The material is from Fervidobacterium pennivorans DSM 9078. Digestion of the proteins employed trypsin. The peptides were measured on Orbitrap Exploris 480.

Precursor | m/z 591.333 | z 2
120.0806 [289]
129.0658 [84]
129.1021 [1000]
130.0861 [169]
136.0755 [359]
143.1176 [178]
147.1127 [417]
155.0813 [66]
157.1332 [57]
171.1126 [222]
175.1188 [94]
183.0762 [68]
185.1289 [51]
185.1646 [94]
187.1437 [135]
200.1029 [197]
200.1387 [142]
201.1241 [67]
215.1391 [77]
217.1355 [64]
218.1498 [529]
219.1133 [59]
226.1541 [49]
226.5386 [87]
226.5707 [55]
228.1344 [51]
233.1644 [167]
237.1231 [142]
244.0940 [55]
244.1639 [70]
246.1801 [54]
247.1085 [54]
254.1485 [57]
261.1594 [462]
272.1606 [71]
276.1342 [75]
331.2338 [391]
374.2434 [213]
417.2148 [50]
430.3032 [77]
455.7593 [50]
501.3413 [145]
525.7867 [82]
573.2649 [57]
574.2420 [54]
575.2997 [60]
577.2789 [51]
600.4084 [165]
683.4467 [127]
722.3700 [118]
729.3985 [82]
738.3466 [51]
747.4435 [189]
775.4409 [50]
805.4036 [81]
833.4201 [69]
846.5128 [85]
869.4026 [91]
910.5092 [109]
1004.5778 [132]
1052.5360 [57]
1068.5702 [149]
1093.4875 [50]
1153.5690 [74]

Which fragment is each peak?
y1: 147.1127
y2: 218.1498
y3: 331.2338
y4: 430.3032
y5: 501.3413
y6: 600.4084
y7: 747.4435
y8: 910.5092
y8^2+: 455.7593
y10: 1068.5702
b2: 171.1126
b3: 272.1606
y1-H2O: 129.1021
y1-NH3: 130.0861
y2-H2O: 200.1387
y2-NH3: 201.1241
y7-CH4SO: 683.4467
y8-CH4SO: 846.5128
y10-CH4SO: 1004.5778
y10-H2O^2+: 525.7867
b3-H2O: 254.1485
b4-H2O: 417.2148
b8-H2O: 833.4201
a2: 143.1176
a3: 244.1639
internal LA-CO: 157.1332
internal LA: 185.1289
Y immonium: 136.0755

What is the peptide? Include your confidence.
IGTYM[+15.9949]VAVLAK - 0.99